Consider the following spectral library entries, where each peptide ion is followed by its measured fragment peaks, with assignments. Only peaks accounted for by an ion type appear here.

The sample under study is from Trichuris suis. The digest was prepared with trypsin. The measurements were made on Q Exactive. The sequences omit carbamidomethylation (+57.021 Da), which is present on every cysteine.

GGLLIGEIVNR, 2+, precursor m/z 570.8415
* {84.05, 56} = imm E-H2O
* {86.10, 999} = imm L/I
* {87.06, 21} = a2
* {102.06, 25} = imm E
* {112.09, 16} = imm R-NH3
* {158.09, 16} = y1-NH3
* {171.11, 27} = int GL
* {175.12, 110} = y1
* {199.18, 104} = int LL-CO
* {200.14, 45} = a3
* {227.18, 46} = int LL
* {228.13, 382} = b3
* {272.13, 31} = y2-NH3
* {289.16, 29} = y2
* {300.16, 39} = int IGE
* {313.22, 132} = a4
* {341.22, 137} = b4
* {388.23, 40} = y3
* {501.31, 93} = y4
* {630.36, 46} = y5
* {670.35, 26} = y6-NH3
* {687.38, 518} = y6
* {800.46, 300} = y7
* {913.55, 47} = y8
How sure: 99%

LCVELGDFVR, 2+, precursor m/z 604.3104
* {84.05, 80} = imm E-H2O
* {86.10, 999} = imm L/I
* {102.06, 45} = imm E
* {120.08, 504} = imm F
* {133.04, 46} = imm C(cam)
* {175.12, 263} = y1
* {229.12, 42} = int VE
* {232.11, 93} = int CV-CO
* {246.13, 90} = a2
* {260.11, 55} = int CV
* {274.12, 259} = b2
* {373.19, 45} = b3
* {421.26, 150} = y3
* {593.31, 189} = y5
* {817.42, 65} = y7-H2O
* {835.43, 306} = y7
* {934.50, 401} = y8
* {1094.54, 44} = y9
How sure: 99%

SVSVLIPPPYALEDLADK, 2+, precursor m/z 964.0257
* {147.11, 32} = y1
* {159.11, 68} = a2
* {187.11, 130} = b2
* {199.18, 24} = int LI-CO
* {213.16, 33} = int VL
* {227.18, 34} = int LI
* {256.13, 140} = b3-H2O
* {274.14, 65} = b3
* {282.18, 93} = int SVL-H2O
* {300.19, 122} = int SVL
* {355.20, 326} = b4-H2O
* {373.21, 140} = b4
* {413.28, 27} = int SVLI
* {446.26, 41} = y4
* {458.30, 78} = a5
* {468.28, 216} = b5-H2O
* {486.29, 122} = b5
* {526.27, 40} = int PPPYA
* {581.37, 27} = b6-H2O
* {616.31, 94} = y11++
* {639.35, 48} = int PPPYAL
* {664.84, 90} = y12++
* {671.34, 36} = int PPYALE
* {689.32, 31} = int PYALED
* {690.33, 32} = y6
* {803.41, 37} = y7
* {874.45, 45} = y8
* {1134.57, 141} = y10
* {1231.62, 181} = y11
* {1310.66, 63} = y12-H2O
* {1328.67, 999} = y12
* {1441.76, 60} = y13
How sure: 99%